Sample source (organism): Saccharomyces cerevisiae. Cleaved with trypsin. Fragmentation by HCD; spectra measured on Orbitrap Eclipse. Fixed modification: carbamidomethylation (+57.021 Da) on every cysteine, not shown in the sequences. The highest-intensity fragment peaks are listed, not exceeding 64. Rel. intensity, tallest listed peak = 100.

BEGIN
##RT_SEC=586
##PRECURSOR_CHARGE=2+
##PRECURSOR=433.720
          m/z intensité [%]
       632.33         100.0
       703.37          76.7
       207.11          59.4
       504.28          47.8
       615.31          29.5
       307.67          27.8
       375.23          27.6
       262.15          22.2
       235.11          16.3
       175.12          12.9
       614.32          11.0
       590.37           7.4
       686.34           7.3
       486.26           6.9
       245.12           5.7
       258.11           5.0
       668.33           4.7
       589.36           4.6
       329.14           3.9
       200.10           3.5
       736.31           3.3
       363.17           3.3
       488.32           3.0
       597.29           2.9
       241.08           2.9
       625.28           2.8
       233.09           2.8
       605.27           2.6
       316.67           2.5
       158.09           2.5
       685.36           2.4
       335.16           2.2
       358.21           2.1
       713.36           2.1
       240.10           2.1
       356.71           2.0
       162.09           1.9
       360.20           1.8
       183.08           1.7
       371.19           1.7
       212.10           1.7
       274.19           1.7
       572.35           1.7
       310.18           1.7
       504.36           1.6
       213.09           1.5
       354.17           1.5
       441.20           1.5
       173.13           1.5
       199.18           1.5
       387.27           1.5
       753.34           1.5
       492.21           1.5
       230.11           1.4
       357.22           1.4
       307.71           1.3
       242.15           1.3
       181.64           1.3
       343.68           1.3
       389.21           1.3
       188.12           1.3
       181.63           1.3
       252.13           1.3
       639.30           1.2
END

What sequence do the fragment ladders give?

Given a precursor m/z of 433.720 and a charge of 2+, the neutral mass equals 865.425 Da.

The y ions, taken from the C-terminus, build up from water plus a proton (19.018):
y1 175.12: +156.10 = R
y2 262.15: +87.03 = S
y3 375.23: +113.08 = L/I
y4 504.28: +129.05 = E
y5 632.33: +128.05 = Q
y6 703.37: +71.04 = A
The gap from the last y ion to the whole peptide (MH+) is 163.06, which corresponds to Y

The b ladder begins at 1.007 (a proton) and is read from the N-terminus:
b2 235.11: +234.10 = a gap (could be A + Y, or F + S, or H + P, in either order)
b3 363.17: +128.06 = Q
b4 492.21: +129.04 = E
Step from the last b ion to MH+ less water: 356.21 = an unassigned stretch

Peptide: YAQEISR | calculated mass: 865.429 Da. Note that the steps do not separate L from I.

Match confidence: 0.99
Ion assignments:
632.33,y5
703.37,y6
207.11,a2
504.28,y4
615.31,y5-NH3
307.67,y5-H2O^2+
375.23,y3
262.15,y2
235.11,b2
175.12,y1
614.32,y5-H2O
686.34,y6-NH3
486.26,y4-H2O
245.12,y2-NH3
258.11,internal QE
329.14,internal AQE
200.10,internal AQ
363.17,b3
316.67,y5^2+
158.09,y1-NH3
685.36,y6-H2O
358.21,y3-NH3
240.10,internal QE-H2O
371.19,internal QEI
492.21,b4
230.11,internal QE-CO
343.68,y6-NH3^2+